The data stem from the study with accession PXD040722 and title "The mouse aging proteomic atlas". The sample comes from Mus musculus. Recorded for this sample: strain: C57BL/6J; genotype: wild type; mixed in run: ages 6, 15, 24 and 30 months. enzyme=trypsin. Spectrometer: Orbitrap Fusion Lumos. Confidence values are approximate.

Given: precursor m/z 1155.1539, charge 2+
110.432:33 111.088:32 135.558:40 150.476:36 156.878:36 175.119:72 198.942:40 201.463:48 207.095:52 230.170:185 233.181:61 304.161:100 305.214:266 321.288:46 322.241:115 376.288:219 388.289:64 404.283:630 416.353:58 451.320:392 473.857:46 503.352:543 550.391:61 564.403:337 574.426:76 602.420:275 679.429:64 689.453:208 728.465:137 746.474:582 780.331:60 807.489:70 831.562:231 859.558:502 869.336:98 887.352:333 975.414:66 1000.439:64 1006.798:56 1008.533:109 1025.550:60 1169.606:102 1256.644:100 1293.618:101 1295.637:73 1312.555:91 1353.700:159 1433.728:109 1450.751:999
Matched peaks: [(451.320, "y1 +K[TMTpro]"), (564.403, "y2 +L"), (679.429, "y3 +D"), (807.489, "y4 +Q"), (1025.550, "y5 +W[Dioxidation]"), (1169.606, "y7 +GS"), (1256.644, "y8 +S"), (1353.700, "y9 +P"), (1450.751, "y10 +P"), (404.283, "b1 +[TMTpro]-V"), (503.352, "b2 +V"), (602.420, "b3 +V"), (689.453, "b4 +S"), (746.474, "b5 +G"), (859.558, "b6 +L"), (1008.533, "y5-NH3"), (1433.728, "y10-NH3"), (728.465, "b5-H2O"), (376.288, "a1"), (574.426, "a3"), (831.562, "a6"), (305.214, "tag ion")]
Peptide: [TMTpro]-VVVSGLPPSGSW[Dioxidation]QDLK[TMTpro]
Reliability: 90%
Modifications: a TMTpro tag on the N-terminus, dioxidation on W12 and a TMTpro tag on K16 | Calculated monoisotopic mass: 2308.2924 Da | Mass error: +0.4 ppm | Intensity explained: 75% | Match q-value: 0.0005 | Measured neutral mass: 2308.293 Da | Order taken from the database: G10-S11